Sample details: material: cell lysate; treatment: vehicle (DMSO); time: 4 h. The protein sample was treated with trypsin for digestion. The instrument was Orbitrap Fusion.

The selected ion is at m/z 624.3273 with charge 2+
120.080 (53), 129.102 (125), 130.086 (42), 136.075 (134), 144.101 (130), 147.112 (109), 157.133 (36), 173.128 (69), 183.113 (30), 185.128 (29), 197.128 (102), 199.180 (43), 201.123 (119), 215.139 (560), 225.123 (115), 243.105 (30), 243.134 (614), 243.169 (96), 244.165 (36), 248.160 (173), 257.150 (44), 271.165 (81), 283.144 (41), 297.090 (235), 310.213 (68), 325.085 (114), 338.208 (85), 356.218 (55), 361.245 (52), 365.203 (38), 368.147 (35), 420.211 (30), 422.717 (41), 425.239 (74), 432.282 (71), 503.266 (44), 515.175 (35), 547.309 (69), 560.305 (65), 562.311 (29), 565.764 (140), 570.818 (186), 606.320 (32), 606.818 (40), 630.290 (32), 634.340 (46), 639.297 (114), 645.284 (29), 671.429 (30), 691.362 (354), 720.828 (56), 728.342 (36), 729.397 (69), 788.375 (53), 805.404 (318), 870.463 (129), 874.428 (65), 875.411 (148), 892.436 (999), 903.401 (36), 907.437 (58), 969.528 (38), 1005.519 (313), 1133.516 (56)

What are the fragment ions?
147.112 y1+, 248.160 y2+, 361.245 y3+, 432.282 y4+, 547.309 y5+, 634.340 y6+, 691.362 y7+, 805.404 y8+, 892.436 y9+, 1005.519 y10+, 503.266 y10++, 243.134 b2+, 356.218 b3+, 129.102 y1-H2O+, 130.086 y1-NH3+, 788.375 y8-NH3+, 874.428 y9-H2O+, 875.411 y9-NH3+, 225.123 b2-H2O+, 338.208 b3-H2O+, 425.239 b4-H2O+, 215.139 a2+, 157.133 AI-CO internal, 173.128 IS-CO internal, 183.113 IS-H2O internal, 185.128 AI internal, 201.123 IS internal

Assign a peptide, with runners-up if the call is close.
ELISNGSDAITK (0.99)

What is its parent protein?
Molecular chaperone HtpG (htpG, A0ABV1DHF6, Enterocloster hominis), residues 32 to 43.